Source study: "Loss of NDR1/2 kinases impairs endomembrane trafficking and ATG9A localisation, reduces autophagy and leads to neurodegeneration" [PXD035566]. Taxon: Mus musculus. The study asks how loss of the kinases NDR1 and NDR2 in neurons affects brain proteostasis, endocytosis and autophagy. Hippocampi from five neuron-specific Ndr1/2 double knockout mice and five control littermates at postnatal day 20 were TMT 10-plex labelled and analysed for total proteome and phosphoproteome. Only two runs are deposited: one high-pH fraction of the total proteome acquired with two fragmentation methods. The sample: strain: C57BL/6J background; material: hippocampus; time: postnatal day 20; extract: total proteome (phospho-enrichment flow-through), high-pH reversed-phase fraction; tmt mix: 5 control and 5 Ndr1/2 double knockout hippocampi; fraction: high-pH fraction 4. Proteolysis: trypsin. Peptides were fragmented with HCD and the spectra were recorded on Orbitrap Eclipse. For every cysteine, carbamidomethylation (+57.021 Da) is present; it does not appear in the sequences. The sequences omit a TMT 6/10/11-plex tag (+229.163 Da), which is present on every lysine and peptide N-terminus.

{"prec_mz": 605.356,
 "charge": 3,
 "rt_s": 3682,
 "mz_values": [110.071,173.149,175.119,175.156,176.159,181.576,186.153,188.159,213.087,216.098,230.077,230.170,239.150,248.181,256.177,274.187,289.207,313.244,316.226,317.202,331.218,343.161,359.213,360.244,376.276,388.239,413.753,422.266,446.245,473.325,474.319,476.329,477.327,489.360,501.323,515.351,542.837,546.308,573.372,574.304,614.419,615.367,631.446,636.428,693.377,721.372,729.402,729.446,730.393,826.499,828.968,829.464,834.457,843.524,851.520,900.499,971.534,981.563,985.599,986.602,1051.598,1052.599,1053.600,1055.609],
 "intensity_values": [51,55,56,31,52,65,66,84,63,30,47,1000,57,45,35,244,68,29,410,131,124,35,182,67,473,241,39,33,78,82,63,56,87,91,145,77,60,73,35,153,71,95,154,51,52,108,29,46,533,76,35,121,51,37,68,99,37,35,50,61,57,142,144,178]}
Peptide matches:
  SALNDVAAPDVRK - confident, 99%
Share of listed intensity explained: 61%
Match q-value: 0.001
From protein: Opioid binding protein/cell adhesion molecule-like (Opcml, G5E8G3)
Location: 203-215
Observed mass: 1813.046 Da
Peptide ends: one end was not made by the enzyme
Residues the ladder does not order: P9-D10, V11-R12
Fragment matches: int PD 213.087, int ND 230.077, tag ion 230.170, int VR 256.177, a1 289.207, y3^2+ 316.226, b1 317.202, int LND 343.161, a2 360.244, y1 376.276, b2 388.239, y5-17^2+ 413.753, y5^2+ 422.266, a3 473.325, b3 501.323, y2-17 515.351, y8^2+ 542.837, y3-17 614.419, b4 615.367, y3 631.446, y4-17 729.446, b5 730.393, y5-17 826.499, b6 829.464, y5 843.524, b7 900.499, b8 971.534, y7 985.599, y7 isotope 986.602